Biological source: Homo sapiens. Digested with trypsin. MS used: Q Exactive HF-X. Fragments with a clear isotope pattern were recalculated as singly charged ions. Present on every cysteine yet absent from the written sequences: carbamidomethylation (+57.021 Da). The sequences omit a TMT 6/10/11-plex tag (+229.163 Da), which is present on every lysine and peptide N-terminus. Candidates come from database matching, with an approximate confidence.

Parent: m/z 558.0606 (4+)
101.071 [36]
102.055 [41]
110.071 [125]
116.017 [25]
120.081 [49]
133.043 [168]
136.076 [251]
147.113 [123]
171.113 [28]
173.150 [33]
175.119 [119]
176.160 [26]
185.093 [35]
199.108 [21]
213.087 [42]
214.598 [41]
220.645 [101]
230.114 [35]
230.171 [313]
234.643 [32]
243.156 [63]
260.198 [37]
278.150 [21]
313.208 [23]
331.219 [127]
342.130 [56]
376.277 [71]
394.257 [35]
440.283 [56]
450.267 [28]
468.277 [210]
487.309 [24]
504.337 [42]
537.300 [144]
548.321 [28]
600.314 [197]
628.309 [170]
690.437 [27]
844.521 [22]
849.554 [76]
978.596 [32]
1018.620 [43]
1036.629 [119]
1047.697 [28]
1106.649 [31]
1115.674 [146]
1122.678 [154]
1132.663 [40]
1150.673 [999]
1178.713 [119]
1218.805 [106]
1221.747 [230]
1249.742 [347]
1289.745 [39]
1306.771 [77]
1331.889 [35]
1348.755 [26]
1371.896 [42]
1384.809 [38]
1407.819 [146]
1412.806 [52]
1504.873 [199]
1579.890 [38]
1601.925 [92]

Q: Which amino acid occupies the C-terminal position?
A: R, that is, arginine.

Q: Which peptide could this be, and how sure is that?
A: THCPPTQSLEGKLFR (99%)

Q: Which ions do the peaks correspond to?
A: 175.119 is y1, 849.554 is y5, 978.596 is y6, 1178.713 is y8, 1306.771 is y9, 1407.819 is y10, 1504.873 is y11, 1601.925 is y12, 331.219 is b1, 468.277 is b2, 234.643 is b2²⁺, 628.309 is b3, 1289.745 is y9-NH3, 450.267 is b2-H2O, 440.283 is a2, 600.314 is a3, 101.071 is imm. Q, 102.055 is imm. E, 110.071 is imm. H, 120.081 is imm. F, 133.043 is imm. C(cam), 230.171 is whole tag

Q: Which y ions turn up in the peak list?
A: y1, y5, y6, y8, y9, y10, y11 and y12.